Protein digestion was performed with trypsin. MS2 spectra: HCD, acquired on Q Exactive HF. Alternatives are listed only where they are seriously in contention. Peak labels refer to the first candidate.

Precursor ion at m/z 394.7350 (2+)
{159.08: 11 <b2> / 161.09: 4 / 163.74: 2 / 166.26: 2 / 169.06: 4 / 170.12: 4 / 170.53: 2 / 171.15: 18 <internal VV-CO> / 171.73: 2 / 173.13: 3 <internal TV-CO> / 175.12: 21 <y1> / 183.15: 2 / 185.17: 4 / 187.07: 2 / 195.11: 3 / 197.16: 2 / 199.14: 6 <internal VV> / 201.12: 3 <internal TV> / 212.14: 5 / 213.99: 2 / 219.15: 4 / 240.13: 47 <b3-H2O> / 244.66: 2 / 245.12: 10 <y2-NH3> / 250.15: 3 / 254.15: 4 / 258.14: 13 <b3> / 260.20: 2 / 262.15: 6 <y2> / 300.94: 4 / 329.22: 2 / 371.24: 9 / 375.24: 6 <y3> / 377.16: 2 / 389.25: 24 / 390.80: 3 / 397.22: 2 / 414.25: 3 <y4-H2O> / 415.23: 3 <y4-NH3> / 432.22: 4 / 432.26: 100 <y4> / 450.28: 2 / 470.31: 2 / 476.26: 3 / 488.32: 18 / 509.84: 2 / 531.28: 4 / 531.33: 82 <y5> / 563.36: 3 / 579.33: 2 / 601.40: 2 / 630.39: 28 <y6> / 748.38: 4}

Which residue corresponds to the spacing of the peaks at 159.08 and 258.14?
Subtraction gives 99.06, which matches the residue mass of valine (V) (99.07).

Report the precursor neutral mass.
M = (m/z − 1.00728) × 2 = 787.455 Da.

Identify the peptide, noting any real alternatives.
GTVVGISR
Confidence in the match: 99%

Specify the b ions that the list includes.
b2 and b3.

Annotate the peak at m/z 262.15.
m/z 262.15 corresponds to y2, i.e. the last 2 residues (SR), charge 1+.